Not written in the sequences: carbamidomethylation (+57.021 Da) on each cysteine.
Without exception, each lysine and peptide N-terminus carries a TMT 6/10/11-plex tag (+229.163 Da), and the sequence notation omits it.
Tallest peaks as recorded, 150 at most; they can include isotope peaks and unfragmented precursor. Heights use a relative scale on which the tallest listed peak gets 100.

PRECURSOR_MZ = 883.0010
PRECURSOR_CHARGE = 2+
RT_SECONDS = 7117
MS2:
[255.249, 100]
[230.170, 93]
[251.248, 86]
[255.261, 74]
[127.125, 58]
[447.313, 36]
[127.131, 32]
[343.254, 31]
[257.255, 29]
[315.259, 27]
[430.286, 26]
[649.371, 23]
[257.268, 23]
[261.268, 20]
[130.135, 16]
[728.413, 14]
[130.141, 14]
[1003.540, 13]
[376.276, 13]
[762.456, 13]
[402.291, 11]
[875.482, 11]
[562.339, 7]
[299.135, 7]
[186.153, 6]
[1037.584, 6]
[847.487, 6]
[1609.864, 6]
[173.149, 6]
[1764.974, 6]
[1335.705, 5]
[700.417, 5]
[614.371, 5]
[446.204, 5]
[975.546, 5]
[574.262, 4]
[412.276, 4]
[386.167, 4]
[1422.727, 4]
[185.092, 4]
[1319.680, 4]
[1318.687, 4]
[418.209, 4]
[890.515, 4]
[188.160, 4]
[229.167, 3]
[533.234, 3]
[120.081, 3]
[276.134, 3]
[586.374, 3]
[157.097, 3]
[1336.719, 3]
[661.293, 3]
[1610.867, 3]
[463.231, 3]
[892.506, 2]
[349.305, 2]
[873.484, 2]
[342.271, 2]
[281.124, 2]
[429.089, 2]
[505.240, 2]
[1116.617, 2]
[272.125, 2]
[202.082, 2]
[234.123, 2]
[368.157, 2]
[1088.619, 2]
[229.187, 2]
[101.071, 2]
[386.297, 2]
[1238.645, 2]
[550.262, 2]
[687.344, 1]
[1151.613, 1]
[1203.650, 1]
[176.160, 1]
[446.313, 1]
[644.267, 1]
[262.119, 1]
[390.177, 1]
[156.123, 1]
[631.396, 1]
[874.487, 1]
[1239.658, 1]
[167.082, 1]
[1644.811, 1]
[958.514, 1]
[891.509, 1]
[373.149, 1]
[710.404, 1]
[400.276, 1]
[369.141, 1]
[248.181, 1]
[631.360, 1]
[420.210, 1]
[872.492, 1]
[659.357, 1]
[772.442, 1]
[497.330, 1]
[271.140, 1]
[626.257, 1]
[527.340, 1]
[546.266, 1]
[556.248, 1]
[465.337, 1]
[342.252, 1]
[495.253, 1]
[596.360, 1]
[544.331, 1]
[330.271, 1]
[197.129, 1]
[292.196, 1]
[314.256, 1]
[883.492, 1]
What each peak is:
101.071 immonium Q
120.081 immonium F
127.125 tag reporter
127.131 tag reporter
130.135 tag reporter
130.141 tag reporter
230.170 cleaved tag
272.125 int(SPS)
281.124 int(PSN-H2O)
299.135 int(PSN)
315.259 a1
343.254 b1
376.276 y1
386.167 int(SPSN)
390.177 int(NFQ)
402.291 a2
412.276 b2-H2O
430.286 b2
446.204 int(PSNF)
447.313 y2
527.340 b3
544.331 y3-H2O
562.339 y3
574.262 int(PSNFQ)
586.374 a4
596.360 b4-H2O
614.371 b4
631.360 y4-H2O
649.371 y4
659.357 y10-H2O(2+)
687.344 int(PSNFQI)
700.417 a5
710.404 b5-H2O
728.413 b5
762.456 y5
847.487 a6
873.484 y6-NH3
874.487 y6-NH3 13C
875.482 b6
890.515 y6
975.546 a7
1003.540 b7
1037.584 y7
1116.617 b8
1203.650 b9
1318.687 b10
1319.680 b10 13C
1335.705 y10
1336.719 y10 13C
Putative IDs:
* LSPSNFQISDAK, 99%
Molecular formula: C73[13C]8H131N17[15N]2O24 | Monoisotopic mass: 1763.9823 Da | Error: +2.9 ppm | Intensity explained: 54% | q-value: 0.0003

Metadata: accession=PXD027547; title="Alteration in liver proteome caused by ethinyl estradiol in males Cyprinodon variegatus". This sample is of Cyprinodon variegatus origin. Sample conditions: run type: fraction series; material: liver; sex: male; TMT mix: 5 ethinyl estradiol 100 ng/L pools and 5 solvent control (DMSO) pools; time: 7 days exposure. Cleavage enzyme: trypsin. Note that the instrument was LTQ Orbitrap Elite.